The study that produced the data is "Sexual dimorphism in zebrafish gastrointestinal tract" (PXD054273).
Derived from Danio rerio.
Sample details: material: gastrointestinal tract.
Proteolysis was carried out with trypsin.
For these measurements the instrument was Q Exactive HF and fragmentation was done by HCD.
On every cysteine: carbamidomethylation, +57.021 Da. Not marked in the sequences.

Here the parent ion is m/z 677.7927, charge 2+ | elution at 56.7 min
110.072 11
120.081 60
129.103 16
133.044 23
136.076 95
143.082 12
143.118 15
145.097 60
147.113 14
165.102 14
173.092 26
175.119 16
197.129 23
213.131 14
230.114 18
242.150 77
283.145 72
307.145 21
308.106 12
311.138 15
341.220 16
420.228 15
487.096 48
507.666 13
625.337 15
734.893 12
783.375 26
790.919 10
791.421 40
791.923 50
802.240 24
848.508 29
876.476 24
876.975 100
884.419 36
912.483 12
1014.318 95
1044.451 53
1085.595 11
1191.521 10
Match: YFCTSFQ(+0.98)LCK (prob. 0.95)
Monoisotopic mass: 1353.5733 Da
Error: -1.8 ppm
Matched intensity: 36%
Bond coverage: 7 of 9
Organism: Danio rerio
Observed mass: 1353.571 Da
Order taken from the database: S5-Q7
Explained peaks:
* 136.08 = imm Y
* 283.15 = a2
* 120.08 = imm F
* 1044.45 = y8
* 884.42 = y7
* 783.38 = y6
* 133.04 = imm C(cam)
* 307.15 = y2
* 129.10 = y1-18
* 420.23 = y3
* 311.14 = b2
* 147.11 = y1
* 1191.52 = y9